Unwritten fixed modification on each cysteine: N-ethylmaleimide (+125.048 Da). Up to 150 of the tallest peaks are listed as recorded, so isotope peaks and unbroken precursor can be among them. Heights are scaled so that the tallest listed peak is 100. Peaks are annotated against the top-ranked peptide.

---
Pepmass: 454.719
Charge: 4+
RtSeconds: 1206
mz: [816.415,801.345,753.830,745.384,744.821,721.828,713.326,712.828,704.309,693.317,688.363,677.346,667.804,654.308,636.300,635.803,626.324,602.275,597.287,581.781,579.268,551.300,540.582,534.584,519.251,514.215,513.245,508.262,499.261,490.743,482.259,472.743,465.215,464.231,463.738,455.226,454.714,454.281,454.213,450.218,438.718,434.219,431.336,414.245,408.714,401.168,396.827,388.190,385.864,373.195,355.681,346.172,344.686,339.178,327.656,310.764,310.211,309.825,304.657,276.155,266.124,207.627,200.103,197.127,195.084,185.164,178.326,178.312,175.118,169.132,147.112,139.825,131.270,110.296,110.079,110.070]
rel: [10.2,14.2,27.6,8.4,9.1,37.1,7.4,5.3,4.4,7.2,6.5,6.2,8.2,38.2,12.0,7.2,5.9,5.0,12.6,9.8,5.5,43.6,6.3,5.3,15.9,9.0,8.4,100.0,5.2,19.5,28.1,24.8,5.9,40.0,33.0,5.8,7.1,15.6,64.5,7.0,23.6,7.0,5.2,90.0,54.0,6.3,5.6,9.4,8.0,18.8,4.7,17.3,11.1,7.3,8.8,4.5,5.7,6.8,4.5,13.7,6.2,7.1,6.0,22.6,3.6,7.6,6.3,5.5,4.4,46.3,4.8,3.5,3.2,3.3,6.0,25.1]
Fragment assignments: 414.245 is y4; 207.627 is y4^2+; 551.300 is y5; 276.155 is y5^2+; 688.363 is y6; 344.686 is y6^2+; 745.384 is y7; 373.195 is y7^2+; 816.415 is y8; 408.714 is y8^2+; 472.743 is y9^2+; 508.262 is y10^2+; 339.178 is y10^3+; 581.781 is y11^2+; 388.190 is y11^3+; 667.804 is y13^2+; 753.830 is y15^2+; 540.582 is y16^3+; 197.127 is b2; 310.211 is b3; 482.259 is b5; 597.287 is b6; 654.308 is b7; 801.345 is b8; 464.231 is y9-NH3^2+; 635.803 is y13-CH4SO^2+; 721.828 is y15-CH4SO^2+; 744.821 is y15-H2O^2+; 636.300 is b7-H2O; 169.132 is a2; 438.718 is p-CH4SO^4+; 450.218 is p-H2O^4+; 200.103 is internal AQ; 266.124 is internal AGH; 401.168 is internal IGDD; 110.070 is imm H
Candidate: PVIGDDGM[+15.9949]AQAGHHPARA - 0.99
PTMs: oxidation on M8; Theoretical neutral mass: 1814.8482 Da; Share of listed intensity explained: 69%; Bond coverage: 12 of 17; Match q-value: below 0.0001; Measured neutral mass: 1814.847 Da

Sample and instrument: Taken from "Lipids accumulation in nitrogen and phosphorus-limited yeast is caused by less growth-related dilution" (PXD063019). The study's record names Yarrowia lipolytica and Rhodotorula toruloides. Experimental condition: strain: IFO0880; material: cells; method: label-free data-dependent acquisition, Orbitrap Fusion Lumos. Digestion enzyme: trypsin. Fragmentation method: HCD.